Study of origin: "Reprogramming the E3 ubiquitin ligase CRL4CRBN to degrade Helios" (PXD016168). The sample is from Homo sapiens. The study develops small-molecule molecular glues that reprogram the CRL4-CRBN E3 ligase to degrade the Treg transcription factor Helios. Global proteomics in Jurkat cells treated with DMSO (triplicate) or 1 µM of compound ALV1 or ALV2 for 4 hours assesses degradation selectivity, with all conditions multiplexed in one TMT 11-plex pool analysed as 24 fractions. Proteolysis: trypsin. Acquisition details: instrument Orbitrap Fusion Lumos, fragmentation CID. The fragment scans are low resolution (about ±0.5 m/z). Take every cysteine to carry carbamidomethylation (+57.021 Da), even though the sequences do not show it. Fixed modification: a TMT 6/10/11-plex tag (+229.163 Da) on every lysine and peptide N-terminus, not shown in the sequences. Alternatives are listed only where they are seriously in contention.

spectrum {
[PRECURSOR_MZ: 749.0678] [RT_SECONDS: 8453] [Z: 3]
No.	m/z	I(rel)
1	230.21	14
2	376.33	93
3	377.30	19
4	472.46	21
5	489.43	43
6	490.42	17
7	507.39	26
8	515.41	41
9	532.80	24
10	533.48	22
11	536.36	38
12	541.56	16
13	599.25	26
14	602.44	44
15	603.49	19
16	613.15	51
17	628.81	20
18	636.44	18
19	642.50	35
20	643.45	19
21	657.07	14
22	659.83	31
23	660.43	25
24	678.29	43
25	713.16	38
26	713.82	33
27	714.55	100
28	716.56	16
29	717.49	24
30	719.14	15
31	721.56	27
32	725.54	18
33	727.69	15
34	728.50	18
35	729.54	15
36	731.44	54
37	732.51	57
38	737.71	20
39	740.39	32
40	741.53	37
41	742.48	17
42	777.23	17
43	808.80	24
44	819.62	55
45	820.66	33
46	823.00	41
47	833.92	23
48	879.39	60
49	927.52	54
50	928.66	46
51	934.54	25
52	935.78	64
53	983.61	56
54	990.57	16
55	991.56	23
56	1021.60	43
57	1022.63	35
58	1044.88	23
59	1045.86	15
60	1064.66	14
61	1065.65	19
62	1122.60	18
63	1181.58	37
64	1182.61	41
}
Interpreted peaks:
376.33  y(1)
489.43  y(2)
602.44  y(3)
819.62  y(5)
934.54  y(6)
1021.60  y(7)
1181.58  y(8)
659.83  y(9)++
642.50  b(4)
741.53  b(5)
927.52  b(6)
1064.66  b(7)
532.80  b(7)++
613.15  b(8)++
713.82  b(10)++
879.39  b(13)++
935.78  b(14)++
472.46  b(2) or y(2)-NH3
377.30  y(1) 13C
490.42  y(2) 13C
603.49  y(3) 13C
643.45  b(4) 13C
820.66  y(5) 13C
1022.63  y(7) 13C
Best hit: IEGIVWHCSDGCLIK
How sure: secure
Other possibilities: n/a
Mods: only the fixed ones; Calculated monoisotopic mass: 2244.1801 Da; Precursor error: +0.7 ppm; Intensity explained: 44%; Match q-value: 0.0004; Protein: RNA ligase 1 (RLIG1, Q8N999); Position in protein: 249-263; Organism: Homo sapiens; Residues the ladder does not order: I1-I4, G11-C12